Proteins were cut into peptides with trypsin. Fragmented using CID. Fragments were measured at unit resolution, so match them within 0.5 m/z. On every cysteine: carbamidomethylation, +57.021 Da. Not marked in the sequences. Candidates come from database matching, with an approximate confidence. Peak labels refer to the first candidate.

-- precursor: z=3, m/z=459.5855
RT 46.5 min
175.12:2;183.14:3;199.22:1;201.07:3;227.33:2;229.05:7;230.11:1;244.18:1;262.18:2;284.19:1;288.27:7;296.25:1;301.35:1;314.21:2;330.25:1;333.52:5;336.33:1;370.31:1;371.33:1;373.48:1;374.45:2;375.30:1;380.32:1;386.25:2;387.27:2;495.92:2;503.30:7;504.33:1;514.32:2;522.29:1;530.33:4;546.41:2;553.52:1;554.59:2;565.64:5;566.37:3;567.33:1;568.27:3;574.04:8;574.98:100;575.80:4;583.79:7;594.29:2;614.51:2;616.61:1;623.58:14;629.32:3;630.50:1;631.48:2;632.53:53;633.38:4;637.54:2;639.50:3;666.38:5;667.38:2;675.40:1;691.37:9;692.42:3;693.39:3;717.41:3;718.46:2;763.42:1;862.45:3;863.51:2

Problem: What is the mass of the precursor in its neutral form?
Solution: The calculation (m/z − 1.00728) × 3 returns 1375.735 Da.

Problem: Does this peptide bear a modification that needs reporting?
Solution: Nope.

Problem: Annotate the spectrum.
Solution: y4 503.30, y5 +Y 666.38, y7 +PV 862.45, y8^2 +K 495.92, y9^2 +T 546.41, y10^2 +G 574.98, y11^2 +D 632.53, b2 +LD 229.05, y11-18^2 623.58, b6-18 594.29, b7-18 693.39, a2 201.07, y4 13C 504.33, y5 13C 667.38, y7 13C 863.51

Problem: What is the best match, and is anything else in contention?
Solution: LDGTKPVYVQEK, probability 99%